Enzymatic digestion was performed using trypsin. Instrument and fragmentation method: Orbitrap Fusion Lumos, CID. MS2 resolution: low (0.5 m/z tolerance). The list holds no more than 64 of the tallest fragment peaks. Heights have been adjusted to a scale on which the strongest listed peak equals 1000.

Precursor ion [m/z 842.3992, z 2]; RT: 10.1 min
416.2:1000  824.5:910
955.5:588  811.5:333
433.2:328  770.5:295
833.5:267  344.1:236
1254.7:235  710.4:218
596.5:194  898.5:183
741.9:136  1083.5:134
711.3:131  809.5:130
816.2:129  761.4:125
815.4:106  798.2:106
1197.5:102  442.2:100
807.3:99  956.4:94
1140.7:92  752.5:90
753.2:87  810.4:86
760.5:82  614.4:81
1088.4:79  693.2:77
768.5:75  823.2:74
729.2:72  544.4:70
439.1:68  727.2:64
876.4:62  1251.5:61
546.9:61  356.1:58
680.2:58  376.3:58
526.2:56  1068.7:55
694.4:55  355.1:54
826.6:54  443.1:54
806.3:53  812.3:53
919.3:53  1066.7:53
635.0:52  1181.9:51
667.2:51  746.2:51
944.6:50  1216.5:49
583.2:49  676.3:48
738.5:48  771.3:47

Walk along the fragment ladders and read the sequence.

Neutral mass 1682.784 Da (precursor m/z 842.3992, 2+).

Reading the y ions from the C-terminus, with water plus a proton (19.018) as the start:
y1 376.3: +357.3 = K(+229.16)
y2 433.2: +56.9 = G
y3 596.5: +163.3 = Y
y4 710.4: +113.9 = N
y5 811.5: +101.1 = T
y6 898.5: +87.0 = S
y7 955.5: +57.0 = G
y8 1083.5: +128.0 = Q
y9 1140.7: +57.2 = G
y10 1197.5: +56.8 = G
y11 1254.7: +57.2 = G
MH+ minus the last y ion: 429.1 = a gap, not read here

b series read N-terminus first; origin at a proton (1.007):
b? 544.4: +543.4 = a gap that may be K(+229.16) + W (this step gives no order)
b? 729.2: +184.8 = a gap that may be A + N, or G + Q (this step gives no order)
b? 1088.4: +359.2 = a gap, not read here
b? 1251.5: +163.1 = Y
Delta mass, final b ion to full peptide (MH+ minus water): 414.3 = a gap that may be G + K(+229.16) (this step gives no order)

These singly charged ions give only part of the sequence: {429.1}GGGQGSTNYGK[+229.1629].

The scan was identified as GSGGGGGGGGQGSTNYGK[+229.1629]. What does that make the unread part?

429.1 = GSGGGGG (calculated 429.161)
Total: 1682.781 Da calculated, 1682.784 Da from the precursor.

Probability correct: 0.99
Fragment annotation: 955.5 = y7, 811.5 = y5, 433.2 = y2, 770.5 = y16++, 833.5 = parent-H2O++, 1254.7 = y11, 710.4 = y4, 596.5 = y3, 898.5 = y6, 741.9 = y15++, 1083.5 = y8, 761.4 = y16-H2O++, 1197.5 = y10, 1140.7 = y9, 1088.4 = b15, 729.2 = b11, 544.4 = b9, 1251.5 = b16, 376.3 = y1, 526.2 = b9-H2O, 355.1 = b6-H2O, 583.2 = b10-H2O